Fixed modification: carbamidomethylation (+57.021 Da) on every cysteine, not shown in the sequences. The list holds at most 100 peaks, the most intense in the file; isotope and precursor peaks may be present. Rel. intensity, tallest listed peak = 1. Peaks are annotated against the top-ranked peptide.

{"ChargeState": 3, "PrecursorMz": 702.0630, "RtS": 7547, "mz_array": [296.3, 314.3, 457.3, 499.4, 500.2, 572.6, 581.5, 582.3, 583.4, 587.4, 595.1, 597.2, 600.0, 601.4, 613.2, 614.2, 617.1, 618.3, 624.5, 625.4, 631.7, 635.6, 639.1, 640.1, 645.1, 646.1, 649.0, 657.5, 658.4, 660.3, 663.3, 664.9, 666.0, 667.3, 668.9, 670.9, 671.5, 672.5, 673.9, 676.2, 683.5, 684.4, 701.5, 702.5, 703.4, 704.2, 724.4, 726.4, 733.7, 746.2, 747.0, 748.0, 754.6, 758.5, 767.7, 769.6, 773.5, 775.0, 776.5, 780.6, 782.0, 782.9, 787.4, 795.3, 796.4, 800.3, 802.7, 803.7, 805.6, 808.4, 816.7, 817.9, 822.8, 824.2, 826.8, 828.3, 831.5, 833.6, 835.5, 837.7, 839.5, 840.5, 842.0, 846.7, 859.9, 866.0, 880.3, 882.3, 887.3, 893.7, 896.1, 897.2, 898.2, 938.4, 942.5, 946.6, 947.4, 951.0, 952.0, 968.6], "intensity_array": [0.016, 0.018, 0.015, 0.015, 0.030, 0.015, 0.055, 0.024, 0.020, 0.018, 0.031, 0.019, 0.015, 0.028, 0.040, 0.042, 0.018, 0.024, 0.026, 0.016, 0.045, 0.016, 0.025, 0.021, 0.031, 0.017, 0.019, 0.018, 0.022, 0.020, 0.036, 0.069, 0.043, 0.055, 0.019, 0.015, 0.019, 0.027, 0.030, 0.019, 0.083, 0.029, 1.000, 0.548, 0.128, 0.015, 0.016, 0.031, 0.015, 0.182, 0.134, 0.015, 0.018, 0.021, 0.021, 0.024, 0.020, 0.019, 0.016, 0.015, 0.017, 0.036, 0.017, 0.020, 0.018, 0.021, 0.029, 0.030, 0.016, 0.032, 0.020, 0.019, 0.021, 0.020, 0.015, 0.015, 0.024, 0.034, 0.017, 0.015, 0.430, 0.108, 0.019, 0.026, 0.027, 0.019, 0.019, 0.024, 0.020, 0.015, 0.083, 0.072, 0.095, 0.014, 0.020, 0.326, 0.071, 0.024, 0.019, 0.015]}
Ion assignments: 500.2 [y4], 581.5 [y10^2], 631.7 [y15^3], 664.9 [y11^2], 726.4 [y6], 746.2 [y12^2 or b12^2], 839.5 [y7], 840.5 [y7 13C], 896.1 [y14^2 or b15^2], 942.5 [b7], 946.6 [y15^2]
Peptide: VITLWYR[Label:13C(6)15N(4)]PPELLLGEER[Label:13C(6)15N(4)]
Confidence in the match: 0.99
Modified residues: a heavy SILAC label on R7 and a heavy SILAC label on R17; Molecular formula: C86[13C]12H154N16[15N]8O26; Calculated monoisotopic mass: 2103.1631 Da; Matched intensity: 26%; Bonds covered: 6 of 16; Observed mass: 2103.167 Da

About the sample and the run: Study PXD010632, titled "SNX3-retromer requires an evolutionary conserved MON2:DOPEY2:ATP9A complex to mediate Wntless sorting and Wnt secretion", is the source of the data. Sample: Homo sapiens. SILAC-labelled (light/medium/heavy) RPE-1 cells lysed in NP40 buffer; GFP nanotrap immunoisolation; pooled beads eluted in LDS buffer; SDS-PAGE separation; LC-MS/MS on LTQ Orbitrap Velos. Sample conditions: strain: RPE-1; material: cell lysate; extract: GFP nanotrap immunoprecipitation; silac channels: GFP (light), GFP-SNX3 (medium), GFP-SNX12 (heavy). For digestion, trypsin was used. The instrument in this experiment was LTQ Orbitrap Velos; ions were fragmented by CID. Fragments were measured at unit resolution, so match them within 0.5 m/z.